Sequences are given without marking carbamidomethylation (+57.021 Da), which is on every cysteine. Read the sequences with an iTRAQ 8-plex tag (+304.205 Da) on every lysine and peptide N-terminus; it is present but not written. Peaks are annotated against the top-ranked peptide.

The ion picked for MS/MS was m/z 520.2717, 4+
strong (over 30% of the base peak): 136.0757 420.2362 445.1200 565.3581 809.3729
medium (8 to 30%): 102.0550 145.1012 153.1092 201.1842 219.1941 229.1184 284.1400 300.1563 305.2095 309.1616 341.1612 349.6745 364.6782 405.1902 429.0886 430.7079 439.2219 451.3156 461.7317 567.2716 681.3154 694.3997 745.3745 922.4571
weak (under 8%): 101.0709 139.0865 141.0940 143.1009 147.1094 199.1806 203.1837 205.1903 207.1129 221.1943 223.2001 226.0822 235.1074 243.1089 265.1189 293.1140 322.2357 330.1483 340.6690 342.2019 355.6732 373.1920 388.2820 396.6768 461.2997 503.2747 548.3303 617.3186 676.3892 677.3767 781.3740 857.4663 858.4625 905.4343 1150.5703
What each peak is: y1 451.3156; y2 565.3581; y3 694.3997; y4 857.4663; b1 420.2362; b2 567.2716; b3 681.3154; b4 809.3729; b5 922.4571; b7 1150.5703; y2-17 548.3303; y3-18 676.3892; y3-17 677.3767; b2-64 503.2747; b3-64 617.3186; b4-64 745.3745; b5-64 858.4625; b5-17 905.4343; a4 781.3740; internal-AY-28 207.1129; internal-LD 229.1184; internal-AY 235.1074; internal-NQ 243.1089; internal-YE-28 265.1189; internal-YE 293.1140; internal-LDA 300.1563; internal-ILD 342.2019; imm(Q) 101.0709; imm(E) 102.0550; imm(Y) 136.0757; tag ion 305.2095
Match: DM[+15.9949]NQILDAYENK
Certainty: firm
Precursor mass error: -1.7 ppm; Order taken from the database: L6-D7

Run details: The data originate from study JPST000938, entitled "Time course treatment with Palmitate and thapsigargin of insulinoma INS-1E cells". Sample from Rattus rattus. Recorded for this sample: material: INS-1E insulinoma cells; strain: INS-1E. The peptides come from proteins digested with trypsin. Note that the data were acquired on LTQ Orbitrap Velos with HCD fragmentation.